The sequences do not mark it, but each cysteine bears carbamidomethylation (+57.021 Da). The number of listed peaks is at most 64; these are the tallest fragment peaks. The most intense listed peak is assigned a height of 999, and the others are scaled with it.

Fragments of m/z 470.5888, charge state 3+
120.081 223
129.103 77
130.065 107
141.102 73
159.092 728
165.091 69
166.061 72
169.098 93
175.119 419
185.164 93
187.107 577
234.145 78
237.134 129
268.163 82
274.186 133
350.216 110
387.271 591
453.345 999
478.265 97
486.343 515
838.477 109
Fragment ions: 159.09 [immonium W], 175.12 [y1], 237.13 [b2], 274.19 [y2], 350.22 [b3], 387.27 [y3], 486.34 [y4]
Peptide call: VHLEDGSWVLVR (high)
PTMs: none
Chemical formula: C64H100N18O18
Monoisotopic mass: 1408.7463 Da
Mass error: -1.2 ppm
Backbone bonds with an ion: 6 of 11
Measured neutral mass: 1408.745 Da
Stretches of unproven order: V1-H2, E4-W8

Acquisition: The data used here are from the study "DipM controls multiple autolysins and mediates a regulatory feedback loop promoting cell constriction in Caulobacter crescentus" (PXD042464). The sample comes from Caulobacter vibrioides. The sample: strain: NA1000 derivative; material: cells; extract: anti-FLAG co-immunoprecipitation after formaldehyde crosslinking. Proteolytic enzyme: trypsin. Precursors were fragmented using HCD; instrument: Q Exactive Plus.